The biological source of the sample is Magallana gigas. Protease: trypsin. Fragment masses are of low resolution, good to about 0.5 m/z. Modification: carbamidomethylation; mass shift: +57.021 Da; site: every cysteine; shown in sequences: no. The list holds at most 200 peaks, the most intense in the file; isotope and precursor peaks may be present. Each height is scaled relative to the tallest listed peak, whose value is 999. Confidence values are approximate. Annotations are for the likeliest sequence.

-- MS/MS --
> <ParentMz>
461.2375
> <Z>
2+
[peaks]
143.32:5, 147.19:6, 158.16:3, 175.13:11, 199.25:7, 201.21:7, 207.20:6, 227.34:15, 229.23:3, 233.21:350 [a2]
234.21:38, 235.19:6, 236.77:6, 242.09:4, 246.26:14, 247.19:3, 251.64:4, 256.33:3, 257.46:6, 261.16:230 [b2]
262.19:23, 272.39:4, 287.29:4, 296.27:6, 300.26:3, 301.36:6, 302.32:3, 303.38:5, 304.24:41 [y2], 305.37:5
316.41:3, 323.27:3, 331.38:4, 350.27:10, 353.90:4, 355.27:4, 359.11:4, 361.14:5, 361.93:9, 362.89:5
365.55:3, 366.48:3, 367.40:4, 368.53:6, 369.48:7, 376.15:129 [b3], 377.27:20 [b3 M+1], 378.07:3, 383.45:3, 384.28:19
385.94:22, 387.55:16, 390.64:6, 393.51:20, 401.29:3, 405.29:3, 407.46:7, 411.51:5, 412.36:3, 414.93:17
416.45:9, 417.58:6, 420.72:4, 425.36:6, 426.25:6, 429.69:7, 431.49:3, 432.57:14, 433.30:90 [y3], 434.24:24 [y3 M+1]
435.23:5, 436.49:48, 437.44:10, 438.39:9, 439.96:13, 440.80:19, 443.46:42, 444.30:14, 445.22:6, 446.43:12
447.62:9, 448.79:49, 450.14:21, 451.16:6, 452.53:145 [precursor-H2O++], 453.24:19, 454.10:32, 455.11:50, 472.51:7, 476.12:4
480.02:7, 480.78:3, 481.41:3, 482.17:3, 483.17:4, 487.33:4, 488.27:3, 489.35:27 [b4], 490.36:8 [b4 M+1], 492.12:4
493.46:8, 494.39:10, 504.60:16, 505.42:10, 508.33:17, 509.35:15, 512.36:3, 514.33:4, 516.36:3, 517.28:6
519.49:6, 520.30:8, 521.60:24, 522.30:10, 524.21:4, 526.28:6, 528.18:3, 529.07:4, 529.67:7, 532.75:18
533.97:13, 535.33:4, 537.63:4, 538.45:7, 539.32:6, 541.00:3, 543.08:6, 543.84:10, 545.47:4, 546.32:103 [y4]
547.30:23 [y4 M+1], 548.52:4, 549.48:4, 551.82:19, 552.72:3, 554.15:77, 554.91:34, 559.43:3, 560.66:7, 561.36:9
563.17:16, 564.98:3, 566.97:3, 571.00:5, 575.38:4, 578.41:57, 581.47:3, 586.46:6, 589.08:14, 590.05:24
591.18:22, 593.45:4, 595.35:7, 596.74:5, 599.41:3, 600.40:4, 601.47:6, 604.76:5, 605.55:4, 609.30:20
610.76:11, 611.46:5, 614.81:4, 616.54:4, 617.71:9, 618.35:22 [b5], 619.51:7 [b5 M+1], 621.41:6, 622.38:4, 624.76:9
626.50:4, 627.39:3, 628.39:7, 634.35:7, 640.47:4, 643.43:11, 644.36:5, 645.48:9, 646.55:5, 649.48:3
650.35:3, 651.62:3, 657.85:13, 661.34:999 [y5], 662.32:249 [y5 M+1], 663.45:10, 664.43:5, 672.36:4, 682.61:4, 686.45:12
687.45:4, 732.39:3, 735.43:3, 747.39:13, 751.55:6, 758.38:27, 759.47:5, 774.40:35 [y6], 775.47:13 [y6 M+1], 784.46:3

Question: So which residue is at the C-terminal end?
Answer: R, arginine.

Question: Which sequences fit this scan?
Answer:
1. FLDLEER, 99%

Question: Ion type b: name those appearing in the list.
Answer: b2, b3, b4 and b5.

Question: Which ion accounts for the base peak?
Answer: m/z 661.34, ion y5, the last 5 residues (DLEER), charge 1+.

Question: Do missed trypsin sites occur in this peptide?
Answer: Missed sites: 0.

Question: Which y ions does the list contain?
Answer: y2, y3, y4, y5 and y6.